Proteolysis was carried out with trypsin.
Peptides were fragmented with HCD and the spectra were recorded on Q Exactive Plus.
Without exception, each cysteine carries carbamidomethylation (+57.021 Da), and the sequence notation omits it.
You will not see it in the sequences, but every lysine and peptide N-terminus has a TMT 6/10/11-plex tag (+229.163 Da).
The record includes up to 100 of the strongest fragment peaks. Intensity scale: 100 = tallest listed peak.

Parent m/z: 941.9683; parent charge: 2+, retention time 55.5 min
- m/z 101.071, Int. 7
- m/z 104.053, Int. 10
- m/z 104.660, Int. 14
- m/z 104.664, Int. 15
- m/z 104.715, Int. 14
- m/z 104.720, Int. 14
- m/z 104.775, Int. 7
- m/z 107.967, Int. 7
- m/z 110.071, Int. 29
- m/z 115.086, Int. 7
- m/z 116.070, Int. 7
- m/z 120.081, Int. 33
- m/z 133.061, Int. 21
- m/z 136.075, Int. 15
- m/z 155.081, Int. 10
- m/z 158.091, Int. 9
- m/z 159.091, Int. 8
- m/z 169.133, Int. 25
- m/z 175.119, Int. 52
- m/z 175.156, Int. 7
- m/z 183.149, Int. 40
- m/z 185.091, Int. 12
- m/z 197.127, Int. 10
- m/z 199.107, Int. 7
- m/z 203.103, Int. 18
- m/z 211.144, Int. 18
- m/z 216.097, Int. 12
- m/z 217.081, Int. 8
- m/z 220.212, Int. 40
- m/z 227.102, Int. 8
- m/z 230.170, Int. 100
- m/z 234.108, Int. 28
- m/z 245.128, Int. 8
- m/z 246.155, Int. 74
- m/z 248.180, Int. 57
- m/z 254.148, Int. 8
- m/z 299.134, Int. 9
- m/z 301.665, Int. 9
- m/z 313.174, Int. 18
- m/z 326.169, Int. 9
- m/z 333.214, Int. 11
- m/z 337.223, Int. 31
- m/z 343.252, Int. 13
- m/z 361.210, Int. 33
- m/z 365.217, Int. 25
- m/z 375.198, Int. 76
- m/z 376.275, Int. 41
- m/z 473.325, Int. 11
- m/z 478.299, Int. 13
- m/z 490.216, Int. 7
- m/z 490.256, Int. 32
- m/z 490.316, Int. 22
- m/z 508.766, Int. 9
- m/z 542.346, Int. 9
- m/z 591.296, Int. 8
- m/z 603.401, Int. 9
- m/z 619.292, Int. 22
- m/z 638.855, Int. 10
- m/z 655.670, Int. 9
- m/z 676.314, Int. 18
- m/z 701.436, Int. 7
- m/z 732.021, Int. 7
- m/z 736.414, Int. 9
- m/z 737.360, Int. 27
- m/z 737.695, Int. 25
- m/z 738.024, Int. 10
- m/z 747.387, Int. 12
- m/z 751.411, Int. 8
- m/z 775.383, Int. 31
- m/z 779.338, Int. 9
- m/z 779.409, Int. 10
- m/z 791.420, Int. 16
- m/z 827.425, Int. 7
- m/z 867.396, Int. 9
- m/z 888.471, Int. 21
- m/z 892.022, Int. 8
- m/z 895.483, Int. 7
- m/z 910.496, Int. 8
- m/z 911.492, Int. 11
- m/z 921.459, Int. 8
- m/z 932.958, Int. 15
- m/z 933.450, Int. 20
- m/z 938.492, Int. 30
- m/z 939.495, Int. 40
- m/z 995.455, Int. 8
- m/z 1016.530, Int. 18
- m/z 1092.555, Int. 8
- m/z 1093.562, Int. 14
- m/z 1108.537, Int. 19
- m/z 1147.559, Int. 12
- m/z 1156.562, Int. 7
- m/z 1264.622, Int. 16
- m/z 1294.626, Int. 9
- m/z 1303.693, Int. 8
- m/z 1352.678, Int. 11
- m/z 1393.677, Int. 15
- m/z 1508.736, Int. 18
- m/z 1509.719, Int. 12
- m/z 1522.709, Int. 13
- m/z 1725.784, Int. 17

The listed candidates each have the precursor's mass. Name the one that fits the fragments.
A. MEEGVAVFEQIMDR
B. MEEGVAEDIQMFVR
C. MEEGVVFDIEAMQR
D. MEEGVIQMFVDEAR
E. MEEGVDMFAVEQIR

D. Ion types: b and y; matched: 11 for A, 10 for B, 11 for C, 20 for D and 10 for E.

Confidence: 99%
Peak assignments:
- Q immonium, 101.071
- M immonium, 104.053
- F immonium, 120.081
- y1-NH3, 158.091
- y1, 175.119
- cleaved tag, 230.170
- y2, 246.155
- a1, 333.214
- b1, 361.210
- y3, 375.198
- y4, 490.216
- b2, 490.256
- a3, 591.296
- b3, 619.292
- b4, 676.314
- a5, 747.387
- b5, 775.383
- y7, 867.396
- b6, 888.471
- parent-H2O++, 932.958
- parent-NH3++, 933.450
- y8, 995.455
- b7, 1016.530
- y9, 1108.537
- b8, 1147.559
- y11, 1264.622
- b9, 1294.626
- y12, 1393.677
- b11, 1508.736
- y13, 1522.709